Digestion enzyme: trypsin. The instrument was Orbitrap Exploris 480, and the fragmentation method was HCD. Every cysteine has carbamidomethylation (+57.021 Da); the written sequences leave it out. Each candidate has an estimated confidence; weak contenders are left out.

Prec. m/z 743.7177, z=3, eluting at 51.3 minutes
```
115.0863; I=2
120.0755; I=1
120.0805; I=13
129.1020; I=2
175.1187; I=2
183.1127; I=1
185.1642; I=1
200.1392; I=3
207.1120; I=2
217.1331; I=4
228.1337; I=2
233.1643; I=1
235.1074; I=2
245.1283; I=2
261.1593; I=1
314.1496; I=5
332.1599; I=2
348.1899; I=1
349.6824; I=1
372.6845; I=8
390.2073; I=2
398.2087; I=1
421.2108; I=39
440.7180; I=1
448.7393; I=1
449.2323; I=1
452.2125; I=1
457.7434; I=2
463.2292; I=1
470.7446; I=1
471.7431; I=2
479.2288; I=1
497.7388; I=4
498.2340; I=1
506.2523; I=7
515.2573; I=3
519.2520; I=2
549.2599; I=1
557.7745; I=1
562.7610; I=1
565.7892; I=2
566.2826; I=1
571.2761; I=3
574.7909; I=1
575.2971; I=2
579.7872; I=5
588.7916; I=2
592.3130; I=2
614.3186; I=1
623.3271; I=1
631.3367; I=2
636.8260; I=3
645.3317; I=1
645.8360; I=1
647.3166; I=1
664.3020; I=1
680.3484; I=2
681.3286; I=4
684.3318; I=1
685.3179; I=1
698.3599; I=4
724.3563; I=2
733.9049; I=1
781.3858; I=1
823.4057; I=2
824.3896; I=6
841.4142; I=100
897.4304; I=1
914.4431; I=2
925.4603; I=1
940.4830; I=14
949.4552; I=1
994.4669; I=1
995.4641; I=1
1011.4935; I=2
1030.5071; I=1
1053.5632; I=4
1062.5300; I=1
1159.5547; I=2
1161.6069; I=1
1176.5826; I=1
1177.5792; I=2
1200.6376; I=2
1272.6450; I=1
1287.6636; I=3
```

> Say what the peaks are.
| m/z | ion |
|---|---|
| 120.08 | imm. F |
| 175.12 | y1 |
| 200.14 | a2 |
| 207.11 | internal FS-CO |
| 217.13 | internal PF-CO |
| 228.13 | b2 |
| 233.16 | internal FL-CO |
| 235.11 | internal FS |
| 245.13 | internal PF |
| 261.16 | internal FL |
| 314.15 | internal PFS-H2O |
| 332.16 | internal PFS |
| 348.19 | internal SFL |
| 349.68 | b6++ |
| 372.68 | y6++ |
| 390.21 | y3 |
| 398.21 | b7++ |
| 421.21 | y7++ |
| 452.21 | internal PPQE |
| 463.23 | b8-NH3++ |
| 470.74 | y8++ |
| 471.74 | b8++ |
| 479.23 | internal PFSF |
| 506.25 | b9-H2O++ |
| 515.26 | b9++ |
| 519.25 | y4 |
| 579.79 | b10-H2O++ |
| 588.79 | b10++ |
| 592.31 | y10-NH3++ |
| 636.83 | b11-NH3++ |
| 645.33 | b11++ |
| 645.84 | b11++ 13C |
| 647.32 | y5 |
| 680.35 | b6-H2O |
| 681.33 | b6-NH3 |
| 698.36 | b6 |
| 824.39 | y7-NH3 |
| 841.41 | y7 |
| 925.46 | b8-NH3 |
| 940.48 | y8 |
| 1011.49 | b9-H2O |
| 1053.56 | y9 |
| 1159.55 | b10-NH3 |
| 1176.58 | b10 |
| 1177.58 | b10 13C |
| 1200.64 | y10 |
| 1272.65 | b11-NH3 |
| 1287.66 | y11 |

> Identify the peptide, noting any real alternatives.
- QVKNNNPFSFLVPPQESQR - 99%